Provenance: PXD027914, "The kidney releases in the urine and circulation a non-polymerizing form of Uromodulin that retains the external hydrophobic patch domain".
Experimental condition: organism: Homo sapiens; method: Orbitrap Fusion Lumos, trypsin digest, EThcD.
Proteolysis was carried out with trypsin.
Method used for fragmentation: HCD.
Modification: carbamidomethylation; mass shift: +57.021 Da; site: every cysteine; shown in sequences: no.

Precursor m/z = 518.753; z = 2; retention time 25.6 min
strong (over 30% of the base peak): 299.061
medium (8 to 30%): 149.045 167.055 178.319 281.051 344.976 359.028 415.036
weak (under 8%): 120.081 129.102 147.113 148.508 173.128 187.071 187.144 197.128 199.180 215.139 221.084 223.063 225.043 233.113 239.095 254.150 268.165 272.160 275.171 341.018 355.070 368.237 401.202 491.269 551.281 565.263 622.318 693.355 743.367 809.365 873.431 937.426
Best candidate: VGDSIDVGM[+15.9949]K 0.90
Formula: C42H73N11O17S | Stretches of unproven order: G2-I5, D6-G8
Ions assigned: y1 147.113, y5 565.263, y9 937.426, b8 743.367, y9-64 873.431, a2 129.102